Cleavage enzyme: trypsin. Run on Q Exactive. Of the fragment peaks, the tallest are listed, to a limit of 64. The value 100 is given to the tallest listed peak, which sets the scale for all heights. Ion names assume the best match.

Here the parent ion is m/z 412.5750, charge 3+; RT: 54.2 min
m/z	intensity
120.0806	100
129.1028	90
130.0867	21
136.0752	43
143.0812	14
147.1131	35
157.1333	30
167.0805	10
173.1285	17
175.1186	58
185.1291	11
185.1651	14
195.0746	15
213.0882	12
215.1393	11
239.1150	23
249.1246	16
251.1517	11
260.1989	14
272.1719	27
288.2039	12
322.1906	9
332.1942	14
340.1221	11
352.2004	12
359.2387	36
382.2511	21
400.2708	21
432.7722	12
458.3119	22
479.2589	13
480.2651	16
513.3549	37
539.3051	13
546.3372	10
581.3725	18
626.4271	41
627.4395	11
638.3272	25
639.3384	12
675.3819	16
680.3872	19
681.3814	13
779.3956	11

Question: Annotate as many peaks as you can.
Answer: 175.12 y1, 272.17 y2, 400.27 y3, 513.35 y4, 626.43 y5, 382.25 y6++, 432.77 y7++, 352.20 int. LTH

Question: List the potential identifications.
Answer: EELTHLIKPR (prob. 0.99)

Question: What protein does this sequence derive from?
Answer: Coiled-coil domain-containing protein 141 (Ccdc141, D3ZEY0), residues 797 to 806 (not unique: other genes encoding it, 1).

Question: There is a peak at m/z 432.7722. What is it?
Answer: At m/z 432.7722 the ion is y7++, which denotes the last 7 residues (THLIKPR), charge 2+.

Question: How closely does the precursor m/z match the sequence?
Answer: Theoretical m/z = 412.5751, thus error = -0.2 ppm.